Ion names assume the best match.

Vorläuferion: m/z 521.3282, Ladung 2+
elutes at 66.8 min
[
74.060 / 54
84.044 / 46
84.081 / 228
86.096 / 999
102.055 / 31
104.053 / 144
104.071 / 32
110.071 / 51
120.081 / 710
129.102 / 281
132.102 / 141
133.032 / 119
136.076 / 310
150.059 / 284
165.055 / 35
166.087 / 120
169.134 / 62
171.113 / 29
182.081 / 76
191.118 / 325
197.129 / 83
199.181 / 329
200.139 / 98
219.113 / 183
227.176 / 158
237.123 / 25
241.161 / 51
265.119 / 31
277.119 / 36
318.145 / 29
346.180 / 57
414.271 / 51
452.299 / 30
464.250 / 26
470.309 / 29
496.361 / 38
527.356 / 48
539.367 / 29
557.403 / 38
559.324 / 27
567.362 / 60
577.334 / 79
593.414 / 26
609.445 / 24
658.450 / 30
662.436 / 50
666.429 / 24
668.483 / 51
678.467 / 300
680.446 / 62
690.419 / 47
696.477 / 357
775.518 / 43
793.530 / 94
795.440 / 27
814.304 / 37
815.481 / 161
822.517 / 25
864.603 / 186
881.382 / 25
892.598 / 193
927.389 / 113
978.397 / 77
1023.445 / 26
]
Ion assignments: y1+ +M 150.059; y3+ +PV 346.180; y7+ 815.481; b2+ +II 227.176; b4+ +IR 496.361; b5+ +I 609.445; b6+ +S 696.477; b7+ +P 793.530; b8+ +V 892.598; b6-H2O+ 678.467; b7-H2O+ 775.518; a2+ 199.181; a6+ 668.483; a8+ 864.603; internal-PV-CO 169.134; internal-PV 197.129; internal-IRIS 470.309; immonium L/I 86.096; immonium M 104.053
Proposed sequence: IIIRISPVM, near certain, 99%
Theoretical neutral mass: 1040.6416 Da; Intensity explained: 47%; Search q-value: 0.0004; Species: Homo sapiens; Order not shown by the fragments: I3-R4

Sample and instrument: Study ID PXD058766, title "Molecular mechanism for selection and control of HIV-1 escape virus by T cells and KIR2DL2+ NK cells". Organisms in this study: Homo sapiens and Human immunodeficiency virus 1. The study examines how HLA-C*12:02-restricted CD8+ T cells select an HIV-1 Pol escape mutant (PolV472A) and how KIR2DL2+ NK cells recognise cells infected with it. HLA class I immunopeptidomes were profiled from CD4.221-C*12:02 cells infected with wild-type NL4-3 or the PolV472A mutant virus, each sample split into odd and even HPLC fraction pools. Sample details: strain: CD4.221-C*12:02; material: B lymphoblastoid cells; treatment: HIV-1 NL4-3 PolV472A infection; genotype: virus Pol V472A mutant; time: 3 days post infection; extract: HLA class I peptides (W6/32 immunoprecipitation); fraction: even fraction pool. Prep note: protease digestion skipped. Data were collected on Q Exactive HF.